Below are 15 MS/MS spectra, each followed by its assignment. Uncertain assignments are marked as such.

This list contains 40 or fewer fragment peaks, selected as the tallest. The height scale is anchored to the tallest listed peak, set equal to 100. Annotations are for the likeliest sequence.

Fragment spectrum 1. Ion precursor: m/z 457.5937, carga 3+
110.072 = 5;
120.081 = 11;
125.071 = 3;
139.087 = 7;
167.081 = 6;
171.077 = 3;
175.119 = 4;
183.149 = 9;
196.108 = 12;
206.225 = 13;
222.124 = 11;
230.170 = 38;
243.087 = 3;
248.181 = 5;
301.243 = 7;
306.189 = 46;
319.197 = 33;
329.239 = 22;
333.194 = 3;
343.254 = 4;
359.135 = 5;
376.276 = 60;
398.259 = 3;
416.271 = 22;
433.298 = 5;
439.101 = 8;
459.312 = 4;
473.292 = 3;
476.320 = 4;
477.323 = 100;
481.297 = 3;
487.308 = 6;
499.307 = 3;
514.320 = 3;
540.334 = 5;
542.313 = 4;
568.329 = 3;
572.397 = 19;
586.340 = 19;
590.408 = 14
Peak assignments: 230.170 is intact tag, 301.243 is a1, 329.239 is b1, 376.276 is y1, 398.259 is b2-H2O, 416.271 is b2, 459.312 is y2-H2O, 477.323 is y2, 499.307 is b3-H2O, 572.397 is y3-H2O, 586.340 is b4-H3PO4, 590.408 is y3
Interpretation: [+229.1629]-VSTS[+79.9663]PLTK[+229.1629]
Chance of being right: 85%
Not ruled out: [+229.1629]-VST[+79.9663]SPLTK[+229.1629] (10%)
Precursor mass error: -2.3 ppm; Intensity explained: 58%; Protein's organism: Homo sapiens

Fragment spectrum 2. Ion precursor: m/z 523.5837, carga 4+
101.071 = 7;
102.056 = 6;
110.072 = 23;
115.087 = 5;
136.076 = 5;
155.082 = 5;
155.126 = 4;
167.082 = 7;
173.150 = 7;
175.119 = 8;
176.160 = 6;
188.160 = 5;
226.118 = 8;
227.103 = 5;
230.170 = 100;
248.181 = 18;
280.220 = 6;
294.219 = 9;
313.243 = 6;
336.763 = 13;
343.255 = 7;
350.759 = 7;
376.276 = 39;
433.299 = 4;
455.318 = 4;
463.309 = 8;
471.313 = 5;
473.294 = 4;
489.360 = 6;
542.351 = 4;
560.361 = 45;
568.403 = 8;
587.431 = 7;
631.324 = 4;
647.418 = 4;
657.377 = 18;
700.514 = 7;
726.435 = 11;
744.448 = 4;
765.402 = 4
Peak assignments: 230.170 is intact tag, 294.219 is b1++, 350.759 is b2++, 376.276 is y1, 463.309 is y2, 542.351 is y3-H2O, 560.361 is y3, 568.403 is internal PLK[+229.1629], 587.431 is b1, 647.418 is y8-H3PO4++, 700.514 is b2, 726.435 is y5-H3PO4
Interpretation: [+229.1629]-K[+229.1629]IPLK[+229.1629]PS[+79.9663]PSK[+229.1629]
Chance of being right: 99%
Not ruled out: none close
Precursor mass error: +0.8 ppm; Intensity explained: 55%

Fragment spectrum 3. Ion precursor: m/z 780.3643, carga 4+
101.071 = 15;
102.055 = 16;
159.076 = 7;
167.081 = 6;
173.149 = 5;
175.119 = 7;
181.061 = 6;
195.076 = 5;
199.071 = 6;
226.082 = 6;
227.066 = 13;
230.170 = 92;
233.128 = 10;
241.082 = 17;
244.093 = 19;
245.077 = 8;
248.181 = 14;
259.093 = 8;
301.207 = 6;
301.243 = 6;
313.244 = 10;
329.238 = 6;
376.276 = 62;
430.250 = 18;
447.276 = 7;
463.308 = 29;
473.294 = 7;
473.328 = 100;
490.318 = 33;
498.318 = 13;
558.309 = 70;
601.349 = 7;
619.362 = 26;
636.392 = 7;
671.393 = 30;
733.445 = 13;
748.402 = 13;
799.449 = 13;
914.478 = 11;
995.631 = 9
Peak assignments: 101.071 is imm(Q), 102.055 is imm(E), 230.170 is intact tag, 301.207 is b1, 376.276 is y1, 430.250 is b2, 473.294 is y2-NH3, 490.318 is y2, 558.309 is b3, 601.349 is y3-H2O, 619.362 is y3, 671.393 is b4, 748.402 is y4, 799.449 is b5, 914.478 is b6
Interpretation: [+229.1629]-AEQLQDAEEEK[+229.1629]DDS[+79.9663]NEEENK[+229.1629] as its M+1 isotope
Chance of being right: 98%
Not ruled out: none close
Intensity explained: 55%; Protein's organism: Homo sapiens

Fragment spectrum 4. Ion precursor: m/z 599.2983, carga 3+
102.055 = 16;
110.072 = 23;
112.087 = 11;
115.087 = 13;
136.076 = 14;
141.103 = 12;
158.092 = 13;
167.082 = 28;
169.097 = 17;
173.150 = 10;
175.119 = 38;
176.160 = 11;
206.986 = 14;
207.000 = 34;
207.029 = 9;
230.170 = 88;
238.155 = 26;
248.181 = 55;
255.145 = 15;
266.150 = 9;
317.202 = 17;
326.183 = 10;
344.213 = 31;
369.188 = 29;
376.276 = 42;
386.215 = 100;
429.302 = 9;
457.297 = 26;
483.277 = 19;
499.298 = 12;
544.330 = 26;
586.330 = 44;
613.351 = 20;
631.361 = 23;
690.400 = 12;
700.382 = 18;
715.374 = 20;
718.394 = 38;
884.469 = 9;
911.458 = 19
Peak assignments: 102.055 is imm(E), 112.087 is imm(R-NH3), 158.092 is y1-NH3, 175.119 is y1, 230.170 is intact tag, 344.213 is b1, 369.188 is y4-NH3, 386.215 is y4, 429.302 is a2, 457.297 is b2, 499.298 is y5, 544.330 is b3, 586.330 is y6, 613.351 is b4-H2O, 631.361 is b4, 690.400 is a5, 700.382 is b5-H2O, 715.374 is y7, 718.394 is b5, 884.469 is b7-H3PO4
Interpretation: [+229.1629]-NISSSPS[+79.9663]VESLPGGR
Chance of being right: 90%
Not ruled out: [+229.1629]-NISSS[+79.9663]PSVESLPGGR (10%)
Precursor mass error: +0.8 ppm; Intensity explained: 59%; Protein's organism: Homo sapiens

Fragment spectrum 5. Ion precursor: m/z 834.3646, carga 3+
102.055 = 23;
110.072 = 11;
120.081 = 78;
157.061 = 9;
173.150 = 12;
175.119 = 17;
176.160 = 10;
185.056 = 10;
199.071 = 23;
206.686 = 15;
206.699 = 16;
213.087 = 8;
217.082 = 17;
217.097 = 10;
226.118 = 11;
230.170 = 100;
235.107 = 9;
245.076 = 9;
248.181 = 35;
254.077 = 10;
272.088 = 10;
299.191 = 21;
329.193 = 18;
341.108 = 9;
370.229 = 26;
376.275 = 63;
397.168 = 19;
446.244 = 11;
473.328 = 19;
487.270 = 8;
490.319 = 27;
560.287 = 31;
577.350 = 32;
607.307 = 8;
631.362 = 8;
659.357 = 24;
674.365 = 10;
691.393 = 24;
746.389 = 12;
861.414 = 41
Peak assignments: nothing assigned
Interpretation: no confident match

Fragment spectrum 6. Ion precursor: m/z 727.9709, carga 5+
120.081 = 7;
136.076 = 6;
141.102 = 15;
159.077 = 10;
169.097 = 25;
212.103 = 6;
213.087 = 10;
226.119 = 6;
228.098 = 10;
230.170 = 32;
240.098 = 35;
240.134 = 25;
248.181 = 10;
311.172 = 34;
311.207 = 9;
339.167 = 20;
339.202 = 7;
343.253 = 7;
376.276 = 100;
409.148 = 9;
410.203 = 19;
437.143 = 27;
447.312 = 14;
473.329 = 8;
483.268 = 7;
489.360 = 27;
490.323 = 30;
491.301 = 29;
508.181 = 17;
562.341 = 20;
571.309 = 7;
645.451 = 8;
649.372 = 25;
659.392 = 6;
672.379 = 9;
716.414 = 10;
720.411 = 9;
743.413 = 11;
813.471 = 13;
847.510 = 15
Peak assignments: nothing assigned
Interpretation: unidentified

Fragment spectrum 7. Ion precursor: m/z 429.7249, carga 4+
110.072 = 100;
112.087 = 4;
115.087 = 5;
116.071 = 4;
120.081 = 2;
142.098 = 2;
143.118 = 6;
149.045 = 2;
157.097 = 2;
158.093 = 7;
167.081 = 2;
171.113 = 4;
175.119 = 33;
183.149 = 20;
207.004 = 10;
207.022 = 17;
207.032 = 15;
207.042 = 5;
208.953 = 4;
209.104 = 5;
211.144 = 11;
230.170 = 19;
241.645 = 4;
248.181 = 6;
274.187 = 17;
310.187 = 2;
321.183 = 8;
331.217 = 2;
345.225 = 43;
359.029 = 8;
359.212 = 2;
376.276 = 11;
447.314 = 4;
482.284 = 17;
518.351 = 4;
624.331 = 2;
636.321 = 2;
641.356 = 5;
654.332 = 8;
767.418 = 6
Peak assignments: 110.072 is imm(H), 112.087 is imm(R-NH3), 143.118 is internal LG-CO, 158.093 is y1-NH3, 171.113 is internal LG, 175.119 is y1, 183.149 is internal PL-CO, 209.104 is internal HA, 211.144 is internal PL, 230.170 is intact tag, 241.645 is y4++, 274.187 is y2, 321.183 is b4-H3PO4++, 331.217 is a1, 345.225 is y3, 359.212 is b1, 482.284 is y4, 636.321 is y6-H2O, 641.356 is b4-H3PO4, 654.332 is y6, 767.418 is y7
Interpretation: [+229.1629]-ERGS[+79.9663]PLLGDHAVR
Chance of being right: 99%
Not ruled out: none close
Precursor mass error: -0.8 ppm; Intensity explained: 75%; Protein's organism: Homo sapiens

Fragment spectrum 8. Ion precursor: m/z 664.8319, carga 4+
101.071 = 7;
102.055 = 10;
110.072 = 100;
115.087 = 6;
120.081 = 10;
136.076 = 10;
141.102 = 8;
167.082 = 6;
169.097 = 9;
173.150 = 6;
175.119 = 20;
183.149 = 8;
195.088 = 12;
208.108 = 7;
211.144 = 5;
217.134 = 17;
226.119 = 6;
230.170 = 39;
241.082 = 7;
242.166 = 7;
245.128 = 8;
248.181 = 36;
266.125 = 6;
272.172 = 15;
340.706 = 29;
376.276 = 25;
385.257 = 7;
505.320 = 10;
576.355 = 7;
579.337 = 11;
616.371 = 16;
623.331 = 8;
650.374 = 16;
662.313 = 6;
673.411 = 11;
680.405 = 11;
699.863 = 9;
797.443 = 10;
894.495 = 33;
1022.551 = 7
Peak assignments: nothing assigned
Interpretation: none found

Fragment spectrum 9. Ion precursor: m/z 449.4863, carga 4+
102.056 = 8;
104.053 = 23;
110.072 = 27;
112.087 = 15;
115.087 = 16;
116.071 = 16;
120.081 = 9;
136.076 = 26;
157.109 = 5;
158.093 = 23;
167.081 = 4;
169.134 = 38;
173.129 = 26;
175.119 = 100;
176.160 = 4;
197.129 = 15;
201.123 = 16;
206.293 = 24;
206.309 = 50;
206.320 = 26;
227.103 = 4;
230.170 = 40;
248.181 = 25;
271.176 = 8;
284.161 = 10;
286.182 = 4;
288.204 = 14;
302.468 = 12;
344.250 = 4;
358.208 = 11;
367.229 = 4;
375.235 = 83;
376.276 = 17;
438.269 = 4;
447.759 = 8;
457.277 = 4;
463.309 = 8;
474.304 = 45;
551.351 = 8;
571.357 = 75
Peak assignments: nothing assigned
Interpretation: unassigned

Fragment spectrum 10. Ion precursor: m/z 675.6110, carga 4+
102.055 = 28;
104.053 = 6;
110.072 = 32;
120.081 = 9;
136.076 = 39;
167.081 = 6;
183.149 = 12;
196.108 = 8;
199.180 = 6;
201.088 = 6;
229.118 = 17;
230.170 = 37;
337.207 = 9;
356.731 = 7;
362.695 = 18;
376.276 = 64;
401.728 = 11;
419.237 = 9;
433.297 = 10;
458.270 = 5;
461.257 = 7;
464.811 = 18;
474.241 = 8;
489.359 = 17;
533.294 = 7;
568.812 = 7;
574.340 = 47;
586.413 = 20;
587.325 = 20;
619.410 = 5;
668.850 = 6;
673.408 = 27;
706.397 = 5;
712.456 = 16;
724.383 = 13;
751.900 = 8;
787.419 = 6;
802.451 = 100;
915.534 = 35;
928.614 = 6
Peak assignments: nothing assigned
Interpretation: unidentified

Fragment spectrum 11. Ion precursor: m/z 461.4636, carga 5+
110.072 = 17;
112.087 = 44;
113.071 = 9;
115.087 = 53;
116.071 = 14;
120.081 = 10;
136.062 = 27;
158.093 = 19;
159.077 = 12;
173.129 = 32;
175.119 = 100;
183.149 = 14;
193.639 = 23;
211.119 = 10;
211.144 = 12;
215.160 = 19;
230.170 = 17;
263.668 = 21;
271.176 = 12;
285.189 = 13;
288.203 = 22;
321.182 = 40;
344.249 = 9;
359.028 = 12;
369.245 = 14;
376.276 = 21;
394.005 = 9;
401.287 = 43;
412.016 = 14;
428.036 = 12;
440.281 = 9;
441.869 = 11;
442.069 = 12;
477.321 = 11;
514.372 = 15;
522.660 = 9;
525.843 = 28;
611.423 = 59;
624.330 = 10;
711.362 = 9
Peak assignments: 112.087 is imm(R-NH3), 158.093 is y1-NH3, 159.077 is internal SA, 175.119 is y1, 183.149 is internal PL-CO, 193.639 is b1++, 211.144 is internal PL, 230.170 is intact tag, 263.668 is b3-H3PO4++, 271.176 is y2-NH3, 288.203 is y2, 321.182 is b4-H3PO4++, 401.287 is y3, 440.281 is b2-NH3, 441.869 is precursor-H3PO4^5, 442.069 is precursor-H3PO4^5 isotope, 477.321 is y8++, 514.372 is y4, 525.843 is y9++, 611.423 is y5
Interpretation: [+229.1629]-RAS[+79.9663]DSLSARPSVRPLLLR
Chance of being right: 95%
Not ruled out: none close
Precursor mass error: -0.9 ppm; Intensity explained: 62%; Protein's organism: Homo sapiens

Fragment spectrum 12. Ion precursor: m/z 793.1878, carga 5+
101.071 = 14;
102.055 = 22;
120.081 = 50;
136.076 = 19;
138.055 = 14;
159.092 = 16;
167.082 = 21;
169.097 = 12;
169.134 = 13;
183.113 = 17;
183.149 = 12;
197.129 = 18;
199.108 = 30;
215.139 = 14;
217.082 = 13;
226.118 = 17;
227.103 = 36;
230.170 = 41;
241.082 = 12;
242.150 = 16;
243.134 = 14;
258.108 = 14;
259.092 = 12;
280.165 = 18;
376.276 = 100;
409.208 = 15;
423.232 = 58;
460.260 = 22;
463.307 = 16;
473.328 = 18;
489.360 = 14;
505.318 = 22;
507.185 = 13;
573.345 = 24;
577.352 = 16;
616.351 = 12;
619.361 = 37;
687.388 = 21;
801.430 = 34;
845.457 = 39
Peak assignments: nothing assigned
Interpretation: no confident match

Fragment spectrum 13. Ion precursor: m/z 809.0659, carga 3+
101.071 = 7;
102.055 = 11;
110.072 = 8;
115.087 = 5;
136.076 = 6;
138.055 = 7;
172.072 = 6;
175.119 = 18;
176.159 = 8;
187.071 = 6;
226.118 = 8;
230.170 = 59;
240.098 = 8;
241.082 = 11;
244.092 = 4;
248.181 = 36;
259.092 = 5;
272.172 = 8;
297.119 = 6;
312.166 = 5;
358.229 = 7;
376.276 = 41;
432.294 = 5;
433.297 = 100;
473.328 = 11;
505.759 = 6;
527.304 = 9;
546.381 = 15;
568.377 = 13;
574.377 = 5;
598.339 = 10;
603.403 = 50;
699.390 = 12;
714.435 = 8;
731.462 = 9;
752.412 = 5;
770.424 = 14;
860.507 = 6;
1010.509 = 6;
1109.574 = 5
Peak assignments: nothing assigned
Interpretation: unidentified

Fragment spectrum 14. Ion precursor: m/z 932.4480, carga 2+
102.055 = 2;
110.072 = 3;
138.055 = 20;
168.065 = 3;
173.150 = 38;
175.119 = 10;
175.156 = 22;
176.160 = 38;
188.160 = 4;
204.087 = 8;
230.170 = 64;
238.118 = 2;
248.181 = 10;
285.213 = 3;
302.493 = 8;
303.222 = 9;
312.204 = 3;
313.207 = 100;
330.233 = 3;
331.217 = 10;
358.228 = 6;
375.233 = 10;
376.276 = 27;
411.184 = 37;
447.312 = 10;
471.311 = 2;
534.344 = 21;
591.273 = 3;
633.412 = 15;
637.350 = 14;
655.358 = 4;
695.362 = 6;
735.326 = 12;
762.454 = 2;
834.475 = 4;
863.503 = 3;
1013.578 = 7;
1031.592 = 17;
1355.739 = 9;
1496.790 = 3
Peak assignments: 102.055 is imm(E), 230.170 is intact tag, 376.276 is y1, 411.184 is b1, 447.312 is y2, 534.344 is y3, 591.273 is b3-H2O, 633.412 is y4, 735.326 is b5-H3PO4, 762.454 is y5, 863.503 is y6, 1013.578 is y8-H2O, 1031.592 is y8, 1355.739 is y12-H3PO4
Interpretation: [+229.1629]-T[+79.9663]PTGS[+79.9663]PATEVSAK[+229.1629]
Chance of being right: 85%
Not ruled out: [+229.1629]-T[+79.9663]PT[+79.9663]GSPATEVSAK[+229.1629] (10%)
Precursor mass error: -1.0 ppm; Intensity explained: 40%; Protein's organism: Homo sapiens

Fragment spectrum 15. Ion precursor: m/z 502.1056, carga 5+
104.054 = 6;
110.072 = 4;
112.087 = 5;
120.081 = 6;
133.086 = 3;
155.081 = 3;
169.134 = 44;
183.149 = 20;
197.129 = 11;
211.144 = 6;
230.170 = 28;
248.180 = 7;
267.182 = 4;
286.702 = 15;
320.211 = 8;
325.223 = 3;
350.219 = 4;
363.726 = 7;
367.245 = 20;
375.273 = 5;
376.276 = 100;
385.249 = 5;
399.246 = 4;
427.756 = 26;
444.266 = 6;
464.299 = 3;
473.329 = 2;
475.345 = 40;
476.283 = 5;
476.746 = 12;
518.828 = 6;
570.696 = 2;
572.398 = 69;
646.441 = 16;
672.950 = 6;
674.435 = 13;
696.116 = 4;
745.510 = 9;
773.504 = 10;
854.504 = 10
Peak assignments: 112.087 is imm(R-NH3), 155.081 is internal GP, 169.134 is internal VP-CO, 183.149 is internal PI-CO, 197.129 is internal VP, 211.144 is internal PI, 230.170 is intact tag, 286.702 is y3++, 320.211 is b4-H3PO4++, 363.726 is b5-H3PO4++, 367.245 is internal PIR, 376.276 is y1, 399.246 is b6-H3PO4++, 427.756 is b7-H3PO4++, 464.299 is internal PIRP, 475.345 is y2, 476.283 is b8-H3PO4++, 476.746 is b7++, 572.398 is y3, 672.950 is y10++, 674.435 is internal PIPIRP, 854.504 is b7-H3PO4
Interpretation: [+229.1629]-RALS[+79.9663]SAGPIPIRPPIVPVK[+229.1629]
Chance of being right: 85%
Not ruled out: [+229.1629]-RALSS[+79.9663]AGPIPIRPPIVPVK[+229.1629] (15%)
Precursor mass error: -2.0 ppm; Intensity explained: 82%; Protein's organism: Homo sapiens

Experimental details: The sample was taken from Homo sapiens. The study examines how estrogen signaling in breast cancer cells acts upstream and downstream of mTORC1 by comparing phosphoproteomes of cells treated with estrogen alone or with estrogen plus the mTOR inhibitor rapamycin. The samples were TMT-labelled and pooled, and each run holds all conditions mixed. Run on Q Exactive.